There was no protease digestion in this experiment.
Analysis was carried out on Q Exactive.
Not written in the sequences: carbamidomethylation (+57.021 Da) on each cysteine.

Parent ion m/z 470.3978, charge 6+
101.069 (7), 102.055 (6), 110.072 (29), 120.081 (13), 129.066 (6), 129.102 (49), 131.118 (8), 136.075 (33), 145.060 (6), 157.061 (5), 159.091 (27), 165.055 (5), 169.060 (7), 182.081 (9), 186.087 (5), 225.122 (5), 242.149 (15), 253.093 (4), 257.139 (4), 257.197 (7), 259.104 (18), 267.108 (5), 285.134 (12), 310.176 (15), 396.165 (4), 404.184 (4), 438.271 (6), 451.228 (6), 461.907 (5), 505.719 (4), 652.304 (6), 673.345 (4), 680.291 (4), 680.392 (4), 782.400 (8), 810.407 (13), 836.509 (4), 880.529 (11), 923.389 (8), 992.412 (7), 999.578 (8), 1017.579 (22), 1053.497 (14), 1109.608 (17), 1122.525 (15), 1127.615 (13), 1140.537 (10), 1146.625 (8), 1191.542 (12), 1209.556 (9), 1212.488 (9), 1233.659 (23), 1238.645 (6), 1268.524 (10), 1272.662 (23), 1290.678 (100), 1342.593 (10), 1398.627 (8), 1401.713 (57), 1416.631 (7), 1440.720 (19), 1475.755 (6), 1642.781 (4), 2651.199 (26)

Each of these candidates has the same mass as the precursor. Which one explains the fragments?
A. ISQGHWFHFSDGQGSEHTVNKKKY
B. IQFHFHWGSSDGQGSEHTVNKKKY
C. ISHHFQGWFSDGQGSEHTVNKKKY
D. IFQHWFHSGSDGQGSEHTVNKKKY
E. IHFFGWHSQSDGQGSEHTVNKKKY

Candidate B, IQFHFHWGSSDGQGSEHTVNKKKY.

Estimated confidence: 99%
Peak assignments:
- y1, 182.081
- y2, 310.176
- y3, 438.271
- y7, 880.529
- y8, 1017.579
- y9, 1146.625
- y10, 1233.659
- y11, 1290.678
- y13, 1475.755
- b2, 242.149
- b5, 673.345
- b6, 810.407
- b8, 1053.497
- b9, 1140.537
- b11, 1342.593
- b18+++, 680.291
- y8-H2O, 999.578
- y11-H2O, 1272.662
- y12-NH3, 1401.713
- b2-NH3, 225.122
- b9-H2O, 1122.525
- b10-H2O, 1209.556
- internal-GS, 145.060
- internal-GQ, 186.087
- internal-FH-CO, 257.139
- internal-KK, 257.197
- internal-EH, 267.108
- internal-FH, 285.134
- immonium E, 102.055
- immonium H, 110.072
- immonium F, 120.081
- immonium Y, 136.075
- immonium W, 159.091